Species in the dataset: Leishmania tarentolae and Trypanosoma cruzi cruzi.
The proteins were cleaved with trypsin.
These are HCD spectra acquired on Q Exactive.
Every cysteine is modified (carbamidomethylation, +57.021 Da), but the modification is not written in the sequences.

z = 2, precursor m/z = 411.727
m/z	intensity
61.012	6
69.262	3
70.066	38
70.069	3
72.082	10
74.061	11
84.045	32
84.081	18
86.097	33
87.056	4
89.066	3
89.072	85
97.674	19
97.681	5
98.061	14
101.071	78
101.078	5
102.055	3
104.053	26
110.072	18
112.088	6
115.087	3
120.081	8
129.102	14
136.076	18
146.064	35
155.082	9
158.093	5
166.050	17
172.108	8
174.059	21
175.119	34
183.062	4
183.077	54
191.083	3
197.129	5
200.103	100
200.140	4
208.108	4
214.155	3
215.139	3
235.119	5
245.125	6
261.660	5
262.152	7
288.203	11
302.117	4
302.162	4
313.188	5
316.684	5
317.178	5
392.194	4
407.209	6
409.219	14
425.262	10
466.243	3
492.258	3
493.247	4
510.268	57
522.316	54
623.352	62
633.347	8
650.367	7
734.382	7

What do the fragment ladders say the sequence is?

The precursor at m/z 411.727, charge 2+, has a neutral mass of 821.439 Da.

y ladder, read from the C-terminal end, beginning with water plus a proton (19.018):
y1 175.119: +156.101 = R
y2 262.152: +87.033 = S
y3 409.219: +147.067 = F
y4 510.268: +101.049 = T
y5 623.352: +113.084 = L/I
Interval from the last y ion to the full peptide (MH+): 199.09 = maybe A + Q; order not shown

Start at 1.007 (a proton) and follow the b series from the N-terminus:
b2 200.103: +199.096 = maybe A + Q; order not shown
b3 313.188: +113.085 = L/I

Together the steps give [199.096]LTFSR, with each open stretch written as its mass. L = Leu or Ile.

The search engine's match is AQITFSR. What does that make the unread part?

199.096 Da is AQ, whose residues add up to 199.096.
Its calculated mass is 821.440 Da, and the precursor gives 821.439.

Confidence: 0.99
Labelled peaks: 74.061 imm(T), 84.045 imm(Q-NH3), 86.097 imm(L/I), 101.071 imm(Q), 112.088 imm(R-NH3), 120.081 imm(F), 158.093 y(1)-NH3, 172.108 a(2), 175.119 y(1), 183.077 b(2)-NH3, 200.103 b(2), 245.125 y(2)-NH3, 262.152 y(2), 313.188 b(3), 392.194 y(3)-NH3, 409.219 y(3), 492.258 y(4)-H2O, 510.268 y(4), 623.352 y(5), 734.382 y(6)-NH3